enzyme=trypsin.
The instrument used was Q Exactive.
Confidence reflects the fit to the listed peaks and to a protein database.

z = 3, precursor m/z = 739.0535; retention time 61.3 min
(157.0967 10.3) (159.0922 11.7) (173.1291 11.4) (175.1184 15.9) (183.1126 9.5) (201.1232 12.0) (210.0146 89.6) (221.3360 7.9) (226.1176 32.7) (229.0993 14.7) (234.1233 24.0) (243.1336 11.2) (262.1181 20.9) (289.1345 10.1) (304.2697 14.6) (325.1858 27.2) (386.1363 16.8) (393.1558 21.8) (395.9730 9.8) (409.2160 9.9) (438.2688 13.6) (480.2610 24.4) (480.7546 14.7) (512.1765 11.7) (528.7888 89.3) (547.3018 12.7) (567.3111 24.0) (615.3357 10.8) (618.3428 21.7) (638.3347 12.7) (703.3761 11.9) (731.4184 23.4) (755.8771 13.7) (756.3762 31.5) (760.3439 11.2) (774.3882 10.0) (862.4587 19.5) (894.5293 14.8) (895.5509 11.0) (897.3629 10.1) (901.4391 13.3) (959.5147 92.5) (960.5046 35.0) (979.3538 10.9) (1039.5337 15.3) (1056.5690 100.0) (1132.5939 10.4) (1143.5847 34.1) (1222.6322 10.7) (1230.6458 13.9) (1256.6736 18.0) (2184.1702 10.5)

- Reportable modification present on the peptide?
  No, nothing to report.

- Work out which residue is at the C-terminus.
  Arginine [R].

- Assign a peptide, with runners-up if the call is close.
  NFMPQVLELSPPMLAQLMR, very strong, 99%

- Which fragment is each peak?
  173.1291: int. LS-CO, 175.1184: y1, 183.1126: int. LS-H2O, 201.1232: int. LS, 226.1176: int. PQ, 229.0993: int. MP, 234.1233: a2, 243.1336: int. LE, 262.1181: b2, 289.1345: y2-NH3, 325.1858: int. PQV, 393.1558: b3, 438.2688: int. PQVL, 480.2610: y8^2+, 528.7888: y9^2+, 547.3018: y4, 567.3111: int. PQVLE, 618.3428: y5, 638.3347: int. PPMLAQ, 731.4184: y6, 862.4587: y7, 959.5147: y8, 1039.5337: y9-NH3, 1056.5690: y9, 1143.5847: y10, 1256.6736: y11

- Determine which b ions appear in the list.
  b2 and b3.

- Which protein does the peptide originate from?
  Importin-beta N-terminal domain-containing protein (TGGT1_222380, A0A125YMQ8), residues 981 to 999.

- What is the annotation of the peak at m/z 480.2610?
  The ion y8^2+ accounts for m/z 480.2610: the last 8 residues (PMLAQLMR), charge 2+.

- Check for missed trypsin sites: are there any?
  None present.